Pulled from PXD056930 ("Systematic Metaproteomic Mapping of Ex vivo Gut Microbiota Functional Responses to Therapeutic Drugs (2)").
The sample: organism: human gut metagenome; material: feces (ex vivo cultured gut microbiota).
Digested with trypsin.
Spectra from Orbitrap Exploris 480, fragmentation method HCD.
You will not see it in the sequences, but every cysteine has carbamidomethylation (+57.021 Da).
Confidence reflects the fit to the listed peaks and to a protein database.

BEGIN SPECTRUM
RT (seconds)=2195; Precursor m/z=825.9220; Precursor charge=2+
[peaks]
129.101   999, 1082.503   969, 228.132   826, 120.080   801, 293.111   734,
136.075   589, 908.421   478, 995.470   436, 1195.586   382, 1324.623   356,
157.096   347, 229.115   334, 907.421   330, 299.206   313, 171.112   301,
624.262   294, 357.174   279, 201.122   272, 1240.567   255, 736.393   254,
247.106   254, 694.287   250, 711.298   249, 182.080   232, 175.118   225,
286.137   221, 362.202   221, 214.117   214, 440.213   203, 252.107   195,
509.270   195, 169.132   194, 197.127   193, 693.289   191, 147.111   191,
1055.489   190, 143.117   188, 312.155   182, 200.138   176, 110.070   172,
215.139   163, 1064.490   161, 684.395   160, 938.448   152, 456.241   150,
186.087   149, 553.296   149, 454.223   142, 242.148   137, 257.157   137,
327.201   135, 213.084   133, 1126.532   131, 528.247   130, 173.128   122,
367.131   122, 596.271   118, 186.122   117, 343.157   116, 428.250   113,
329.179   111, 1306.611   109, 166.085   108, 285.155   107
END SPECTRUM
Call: VAGVEISGSDGGLFGGTK [99%]
Theoretical neutral mass: 1649.8261 Da
Precursor error: +2.0 ppm
Bond coverage: 11 of 17
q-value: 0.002
Measured neutral mass: 1649.829 Da
Matched peaks: y1 at 147.111; y4 at 362.202; y5 at 509.270; y8 at 736.393; y10 at 938.448; y11 at 995.470; y12 at 1082.503; y13 at 1195.586; y14 at 1324.623; b2 at 171.112; b3 at 228.132; b4 at 327.201; b5 at 456.241; y1-H2O at 129.101; y12-H2O at 1064.490; y14-H2O at 1306.611; a2 at 143.117; a3 at 200.138; a4 at 299.206; a5 at 428.250; int. GVE at 286.137; int. DGGL at 343.157; int. AGVE at 357.174; Imm-F at 120.080